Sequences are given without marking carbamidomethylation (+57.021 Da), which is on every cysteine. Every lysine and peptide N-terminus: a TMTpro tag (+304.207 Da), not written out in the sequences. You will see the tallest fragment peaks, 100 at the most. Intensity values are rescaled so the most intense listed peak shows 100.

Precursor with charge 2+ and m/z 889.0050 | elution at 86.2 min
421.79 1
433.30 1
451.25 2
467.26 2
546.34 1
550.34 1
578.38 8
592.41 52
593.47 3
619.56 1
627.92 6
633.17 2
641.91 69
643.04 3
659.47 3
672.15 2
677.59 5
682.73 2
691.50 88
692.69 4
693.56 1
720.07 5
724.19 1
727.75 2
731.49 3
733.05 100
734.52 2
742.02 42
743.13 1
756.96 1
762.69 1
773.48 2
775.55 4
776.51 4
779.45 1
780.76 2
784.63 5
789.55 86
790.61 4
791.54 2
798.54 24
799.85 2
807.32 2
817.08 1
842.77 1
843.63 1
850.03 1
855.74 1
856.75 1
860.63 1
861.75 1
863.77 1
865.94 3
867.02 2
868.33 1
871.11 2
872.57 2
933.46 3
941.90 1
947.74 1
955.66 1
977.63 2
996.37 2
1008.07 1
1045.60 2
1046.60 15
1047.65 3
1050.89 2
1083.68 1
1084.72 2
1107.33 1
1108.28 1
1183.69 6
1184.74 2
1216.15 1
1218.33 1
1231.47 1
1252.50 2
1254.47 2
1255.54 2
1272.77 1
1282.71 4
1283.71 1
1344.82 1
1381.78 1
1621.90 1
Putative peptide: QLLNCLHVVTLY
Est. probability: 99%
Formula: C75[13C]7H134N18[15N]2O21S
Backbone bonds with an ion: 9 of 11
Precursor neutral mass: 1775.995 Da
Cleavage: one end was not made by the enzyme
Order taken from the database: Q1-L3
Fragment matches: 731.49 y6 | 659.47 b3 | 773.48 b4 | 933.46 b5 | 1046.60 b6 | 1183.69 b7 | 592.41 b7++ | 1282.71 b8 | 641.91 b8++ | 691.50 b9++ | 742.02 b10++ | 798.54 b11++ | 733.05 b10-H2O++ | 789.55 b11-H2O++ | 1047.65 b6 iso1 | 1184.74 b7 iso1 | 1283.71 b8 iso1

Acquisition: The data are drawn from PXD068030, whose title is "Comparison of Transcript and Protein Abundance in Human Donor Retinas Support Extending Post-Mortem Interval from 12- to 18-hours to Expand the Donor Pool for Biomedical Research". The sample was prepared from Homo sapiens. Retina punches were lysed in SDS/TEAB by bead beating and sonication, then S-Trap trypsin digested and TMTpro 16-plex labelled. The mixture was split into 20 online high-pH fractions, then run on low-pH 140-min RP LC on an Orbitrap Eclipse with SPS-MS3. Proteolytic enzyme: trypsin. Tandem mass spectra were obtained on Orbitrap Eclipse by means of CID fragmentation. The fragment scans are low resolution (about ±0.5 m/z).